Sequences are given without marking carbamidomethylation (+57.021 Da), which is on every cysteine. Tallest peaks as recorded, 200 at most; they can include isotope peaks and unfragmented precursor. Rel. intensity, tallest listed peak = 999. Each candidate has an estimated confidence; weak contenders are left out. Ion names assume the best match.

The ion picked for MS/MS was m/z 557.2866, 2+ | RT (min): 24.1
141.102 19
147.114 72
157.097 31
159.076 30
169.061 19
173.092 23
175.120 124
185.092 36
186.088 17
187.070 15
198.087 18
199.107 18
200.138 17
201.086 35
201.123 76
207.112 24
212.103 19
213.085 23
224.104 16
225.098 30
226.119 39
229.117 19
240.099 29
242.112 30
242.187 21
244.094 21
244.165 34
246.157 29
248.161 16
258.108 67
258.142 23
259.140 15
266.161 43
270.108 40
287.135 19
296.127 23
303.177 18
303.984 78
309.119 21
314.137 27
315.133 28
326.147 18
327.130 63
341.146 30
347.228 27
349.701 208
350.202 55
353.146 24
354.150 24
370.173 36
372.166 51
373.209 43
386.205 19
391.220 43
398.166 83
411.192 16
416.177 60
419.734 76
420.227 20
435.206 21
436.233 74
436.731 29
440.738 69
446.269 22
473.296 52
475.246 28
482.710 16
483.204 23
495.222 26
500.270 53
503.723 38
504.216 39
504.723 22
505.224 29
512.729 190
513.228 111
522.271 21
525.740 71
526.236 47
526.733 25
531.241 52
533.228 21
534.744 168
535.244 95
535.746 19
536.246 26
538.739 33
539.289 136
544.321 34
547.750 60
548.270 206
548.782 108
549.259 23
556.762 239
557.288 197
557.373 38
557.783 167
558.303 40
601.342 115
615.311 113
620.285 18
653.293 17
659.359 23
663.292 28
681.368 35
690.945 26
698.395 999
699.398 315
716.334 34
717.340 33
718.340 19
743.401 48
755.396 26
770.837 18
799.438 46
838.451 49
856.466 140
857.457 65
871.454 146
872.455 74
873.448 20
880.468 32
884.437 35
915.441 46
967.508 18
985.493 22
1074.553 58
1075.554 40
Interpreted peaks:
- 159.08: internal-GT
- 169.06: internal-EG-H2O
- 173.09: internal-AE-CO
- 175.12: y1
- 186.09: internal-GAG
- 187.07: internal-EG
- 199.11: internal-TP
- 201.09: internal-AE
- 226.12: internal-PGA
- 240.10: b3-H2O
- 258.11: b3
- 287.14: a4
- 303.18: y2
- 315.13: b4
- 349.70: y7++
- 350.20: y7++ M+1
- 391.22: y8-H2O++
- 398.17: b5-H2O
- 416.18: b5
- 419.73: y9-H2O++
- 420.23: y9-NH3++
- 495.22: b6-H2O
- 544.32: y5
- 557.29: precursor++
- 601.34: y6
- 681.37: y7-NH3
- 698.40: y7
- 699.40: y7 M+1
- 799.44: y8
- 838.45: y9-H2O
- 856.47: y9
Potential peptides:
- GAEGTPGAGLQR | 99%
Calculated monoisotopic mass: 1112.5574 Da
Precursor error: +1.1 ppm
Matched intensity: 40%
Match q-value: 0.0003
Protein: Protein phosphatase 1 regulatory subunit (PPP1R12C, A0A3Q1LWP2)
Species: Bos taurus

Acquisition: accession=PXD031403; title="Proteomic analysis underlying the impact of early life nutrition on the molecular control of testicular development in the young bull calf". Taxonomy: Bos taurus. Sample conditions: material: testes parenchyma. Enzymatic digestion was performed using trypsin. Fragment spectra were generated by HCD and measured on Q Exactive.